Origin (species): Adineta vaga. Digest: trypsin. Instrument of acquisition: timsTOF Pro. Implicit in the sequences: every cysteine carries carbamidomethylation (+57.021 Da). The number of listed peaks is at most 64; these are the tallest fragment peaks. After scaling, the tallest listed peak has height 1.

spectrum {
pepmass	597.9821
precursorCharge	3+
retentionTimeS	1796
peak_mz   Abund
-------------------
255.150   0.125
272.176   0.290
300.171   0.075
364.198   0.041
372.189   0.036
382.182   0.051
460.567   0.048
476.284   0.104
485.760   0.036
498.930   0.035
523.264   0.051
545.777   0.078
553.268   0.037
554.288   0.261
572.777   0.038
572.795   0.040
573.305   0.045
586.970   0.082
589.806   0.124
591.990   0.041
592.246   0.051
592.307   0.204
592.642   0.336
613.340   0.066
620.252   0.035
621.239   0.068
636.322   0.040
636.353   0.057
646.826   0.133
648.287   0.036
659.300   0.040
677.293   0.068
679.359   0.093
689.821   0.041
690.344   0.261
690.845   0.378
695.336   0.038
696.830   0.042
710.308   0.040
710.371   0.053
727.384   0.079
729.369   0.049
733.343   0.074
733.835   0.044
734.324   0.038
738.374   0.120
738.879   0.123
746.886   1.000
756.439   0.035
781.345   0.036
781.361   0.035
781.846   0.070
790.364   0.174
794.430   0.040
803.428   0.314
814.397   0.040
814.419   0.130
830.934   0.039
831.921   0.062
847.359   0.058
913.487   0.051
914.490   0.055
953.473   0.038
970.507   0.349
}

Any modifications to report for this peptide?
No, there is none to report.

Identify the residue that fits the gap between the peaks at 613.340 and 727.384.
Difference 114.044, in line with asparagine (N) (residue mass 114.043).

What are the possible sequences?
WILSNAHGVSNHSTIR, 0.99

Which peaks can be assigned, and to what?
272.176 [a2] | 300.171 [b2] | 364.198 [y6^2] | 460.567 [y13^3] | 476.284 [y4] | 485.760 [y9^2] | 545.777 [y10-NH3^2] | 554.288 [y10^2] | 589.806 [y11^2] | 592.307 [precursor-NH3^3] | 592.642 [precursor-NH3^3+i] | 613.340 [y5] | 646.826 [y12^2] | 690.344 [y13^2] | 690.845 [y13^2+i] | 727.384 [y6] | 738.374 [y14-NH3^2] | 738.879 [y14-NH3^2+i] | 746.886 [y14^2] | 794.430 [y15-H2O^2] | 803.428 [y15^2] | 814.419 [y7] | 913.487 [y8] | 914.490 [y8+i] | 953.473 [y9-NH3] | 970.507 [y9]